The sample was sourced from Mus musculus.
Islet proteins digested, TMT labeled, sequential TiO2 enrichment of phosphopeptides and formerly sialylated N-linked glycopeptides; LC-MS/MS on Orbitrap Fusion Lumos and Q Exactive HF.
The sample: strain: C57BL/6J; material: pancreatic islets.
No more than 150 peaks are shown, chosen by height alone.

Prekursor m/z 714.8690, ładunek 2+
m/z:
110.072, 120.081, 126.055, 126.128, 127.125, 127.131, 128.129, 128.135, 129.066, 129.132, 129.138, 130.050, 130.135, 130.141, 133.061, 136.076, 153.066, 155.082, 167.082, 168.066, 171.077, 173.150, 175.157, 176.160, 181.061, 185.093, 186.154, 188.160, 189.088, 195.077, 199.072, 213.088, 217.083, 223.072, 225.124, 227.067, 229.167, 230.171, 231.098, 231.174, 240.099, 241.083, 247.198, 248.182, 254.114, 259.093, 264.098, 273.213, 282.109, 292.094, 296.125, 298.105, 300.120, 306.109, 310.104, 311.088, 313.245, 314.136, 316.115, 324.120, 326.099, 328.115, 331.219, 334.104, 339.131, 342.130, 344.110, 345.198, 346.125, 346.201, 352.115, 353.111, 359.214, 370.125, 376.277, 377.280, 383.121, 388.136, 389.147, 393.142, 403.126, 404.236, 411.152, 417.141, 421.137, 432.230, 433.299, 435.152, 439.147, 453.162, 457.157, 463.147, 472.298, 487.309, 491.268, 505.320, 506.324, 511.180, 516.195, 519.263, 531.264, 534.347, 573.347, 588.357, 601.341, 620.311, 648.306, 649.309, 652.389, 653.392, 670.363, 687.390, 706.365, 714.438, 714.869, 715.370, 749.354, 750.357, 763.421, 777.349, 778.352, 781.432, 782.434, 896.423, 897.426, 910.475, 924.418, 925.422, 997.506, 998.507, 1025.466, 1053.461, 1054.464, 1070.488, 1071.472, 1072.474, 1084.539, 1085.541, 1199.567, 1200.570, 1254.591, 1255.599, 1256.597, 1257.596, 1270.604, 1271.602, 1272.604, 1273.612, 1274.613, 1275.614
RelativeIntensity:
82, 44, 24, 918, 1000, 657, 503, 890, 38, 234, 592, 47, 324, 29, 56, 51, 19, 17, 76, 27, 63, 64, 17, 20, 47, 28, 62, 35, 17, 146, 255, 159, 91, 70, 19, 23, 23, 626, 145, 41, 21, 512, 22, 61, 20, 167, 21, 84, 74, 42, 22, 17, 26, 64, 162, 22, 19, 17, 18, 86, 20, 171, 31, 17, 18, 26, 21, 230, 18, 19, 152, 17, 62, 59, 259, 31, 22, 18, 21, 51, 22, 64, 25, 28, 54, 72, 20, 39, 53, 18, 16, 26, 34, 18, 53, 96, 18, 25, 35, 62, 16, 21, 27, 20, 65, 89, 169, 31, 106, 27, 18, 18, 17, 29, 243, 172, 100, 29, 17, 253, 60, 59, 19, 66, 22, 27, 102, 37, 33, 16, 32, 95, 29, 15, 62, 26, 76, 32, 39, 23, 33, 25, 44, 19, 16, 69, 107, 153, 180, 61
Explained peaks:
- y1 +K[TMT6plex], 376.28
- y2 +E, 505.32
- y3 +F, 652.39
- y4 +Q[Deamidated], 781.43
- y5 +E, 910.48
- y6 +S, 997.51
- y7 +S, 1084.54
- b1 +[TMT6plex]-N[Deamidated], 345.20
- b2 +S, 432.23
- b3 +S, 519.26
- b4 +E, 648.31
- b5 +Q[Deamidated], 777.35
- b6 +F, 924.42
- b7 +E, 1053.46
- y2-H2O, 487.31
- y4-H2O, 763.42
- a2, 404.24
- a3, 491.27
- a4, 620.31
- a5, 749.35
- a6, 896.42
- a7, 1025.47
- precursor++, 714.87
- int(SEQ[Deamidated]-H2O), 328.12
- int(SEQ[Deamidated]), 346.13
- imm(F), 120.08
- whole tag, 230.17
- tag reporter, 126.13
- tag reporter, 127.13
- tag reporter, 127.13
- tag reporter, 128.13
- tag reporter, 128.14
- tag reporter, 129.13
- tag reporter, 129.14
- tag reporter, 130.14
- tag reporter, 130.14
- whole tag isotope, 231.17
- b1 isotope, 346.20
- y1 isotope, 377.28
- y2 isotope, 506.32
- b4 isotope, 649.31
- y3 isotope, 653.39
- precursor++ isotope, 715.37
- a5 isotope, 750.36
- b5 isotope, 778.35
- y4 isotope, 782.43
- a6 isotope, 897.43
- b6 isotope, 925.42
- y6 isotope, 998.51
- b7 isotope, 1054.46
- y7 isotope, 1085.54
Peptide call: [TMT6plex]-N[Deamidated]SSEQ[Deamidated]FEK[TMT6plex] 99%
Precursor error: +3.4 ppm
From protein: Carbohydrate sulfotransferase 3 (Chst3, O88199)
Protein positions: 413-420
Organism: Mus musculus
Neutral mass: 1427.723 Da
Residues whose order the peaks leave open: none